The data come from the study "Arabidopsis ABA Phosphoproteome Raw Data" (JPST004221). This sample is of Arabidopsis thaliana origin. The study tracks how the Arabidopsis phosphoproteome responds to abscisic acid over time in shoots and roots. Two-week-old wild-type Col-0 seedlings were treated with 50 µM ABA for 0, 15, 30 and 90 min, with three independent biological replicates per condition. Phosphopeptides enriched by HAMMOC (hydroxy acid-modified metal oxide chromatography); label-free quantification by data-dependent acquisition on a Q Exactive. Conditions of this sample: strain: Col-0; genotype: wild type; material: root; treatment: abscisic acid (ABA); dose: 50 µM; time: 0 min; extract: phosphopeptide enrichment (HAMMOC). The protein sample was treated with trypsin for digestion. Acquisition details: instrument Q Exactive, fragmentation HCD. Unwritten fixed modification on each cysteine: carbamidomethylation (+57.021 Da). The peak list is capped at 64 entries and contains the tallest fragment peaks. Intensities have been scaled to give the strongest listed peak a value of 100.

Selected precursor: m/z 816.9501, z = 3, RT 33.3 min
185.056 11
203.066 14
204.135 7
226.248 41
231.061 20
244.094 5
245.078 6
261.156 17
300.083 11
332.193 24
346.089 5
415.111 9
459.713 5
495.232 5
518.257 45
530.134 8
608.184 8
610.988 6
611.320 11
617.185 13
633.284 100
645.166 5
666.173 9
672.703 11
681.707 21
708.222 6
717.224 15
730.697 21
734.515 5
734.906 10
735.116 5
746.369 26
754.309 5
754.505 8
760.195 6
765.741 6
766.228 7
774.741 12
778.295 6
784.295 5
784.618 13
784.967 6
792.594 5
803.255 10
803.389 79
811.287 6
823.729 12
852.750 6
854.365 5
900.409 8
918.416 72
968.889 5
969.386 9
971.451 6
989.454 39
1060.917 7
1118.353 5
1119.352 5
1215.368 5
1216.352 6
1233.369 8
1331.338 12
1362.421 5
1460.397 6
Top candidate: DDS(ph)DDDDKDDDEADGLDGEAGGK [99%]
Modified residues: phosphorylation on S3 | Molecular formula: C89H134N25O54P | Theoretical neutral mass: 2447.8246 Da | Precursor mass error: +1.6 ppm | Matched intensity: 76% | Bond coverage: 12 of 22 | Source protein: Nascent polypeptide-associated complex subunit alpha-like protein 1 (At3g12390, Q9LHG9) | Protein positions: 34-56 | Neutral mass: 2447.828 Da
Fragment matches:
y2	204.135
y3	261.156
y4	332.193
y6	518.257
y7	633.284
y8	746.369
y9	803.389
y10	918.416
y10(2+)	459.713
y11	989.454
y11(2+)	495.232
y19(2+)	968.889
b2	231.061
b11	1331.338
b11(2+)	666.173
b12	1460.397
b12(2+)	730.697
b14(2+)	823.729
y10-H2O	900.409
y11-H2O	971.451
b3-H3PO4	300.083
b4-H3PO4	415.111
b5-H3PO4	530.134
b6-H3PO4	645.166
b7-H3PO4	760.195
b11-H3PO4	1233.369
b11-H3PO4(2+)	617.185
b12-H3PO4	1362.421
b12-H3PO4(2+)	681.707
b13-H3PO4(2+)	717.224
b14-H3PO4(2+)	774.741
b15-H3PO4(2+)	803.255
a2	203.066
precursor-H3PO4(3+)	784.295
internal ADG	244.094
internal DE	245.078
internal DDD	346.089
y19(2+) isotope	969.386